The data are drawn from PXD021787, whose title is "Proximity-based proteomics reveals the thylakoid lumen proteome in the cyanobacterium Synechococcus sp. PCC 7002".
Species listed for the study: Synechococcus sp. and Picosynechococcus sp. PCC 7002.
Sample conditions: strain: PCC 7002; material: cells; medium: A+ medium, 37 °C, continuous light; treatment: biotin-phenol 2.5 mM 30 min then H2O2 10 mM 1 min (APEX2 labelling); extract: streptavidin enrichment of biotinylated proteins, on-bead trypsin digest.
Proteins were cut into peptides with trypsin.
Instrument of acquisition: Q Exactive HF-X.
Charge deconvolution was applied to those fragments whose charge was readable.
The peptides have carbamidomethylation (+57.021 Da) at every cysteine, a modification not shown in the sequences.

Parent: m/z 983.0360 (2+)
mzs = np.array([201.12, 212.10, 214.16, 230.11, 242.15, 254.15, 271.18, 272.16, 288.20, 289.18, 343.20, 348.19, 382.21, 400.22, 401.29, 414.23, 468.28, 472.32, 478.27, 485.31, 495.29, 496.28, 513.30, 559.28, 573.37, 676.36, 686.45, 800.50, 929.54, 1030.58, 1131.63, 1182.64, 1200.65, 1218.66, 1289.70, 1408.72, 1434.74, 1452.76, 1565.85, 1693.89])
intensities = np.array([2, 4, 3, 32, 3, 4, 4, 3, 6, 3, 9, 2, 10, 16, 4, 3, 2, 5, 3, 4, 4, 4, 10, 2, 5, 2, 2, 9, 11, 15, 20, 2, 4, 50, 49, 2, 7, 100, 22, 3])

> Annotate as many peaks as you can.
1452.76 is y13, 1218.66 is y11, 1289.70 is y12, 230.11 is int. TQ, 1565.85 is y14, 1131.63 is y10, 400.22 is b4, 1030.58 is y9, 929.54 is y8, 382.21 is b4-H2O, 513.30 is b5, 343.20 is int. TQI, 800.50 is y7, 1434.74 is y13-H2O, 288.20 is y2, 573.37 is y5, 472.32 is y4, 254.15 is b3-H2O, 485.31 is a5, 271.18 is y2-NH3, 1200.65 is y11-H2O, 212.10 is int. TQ-H2O, 401.29 is y3, 495.29 is b5-H2O, 214.16 is int. QI-CO, 272.16 is b3, 242.15 is int. QI, 686.45 is y6, 201.12 is int. VT, 348.19 is int. IYA, 676.36 is b6

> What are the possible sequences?
AVTQIYASTTENLTAILR [confident]

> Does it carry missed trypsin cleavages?
No, none.

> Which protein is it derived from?
NAD(P)H-quinone oxidoreductase chain 4 2 (ndhD2, Q8KX53, Picosynechococcus sp.), residues 483 to 500.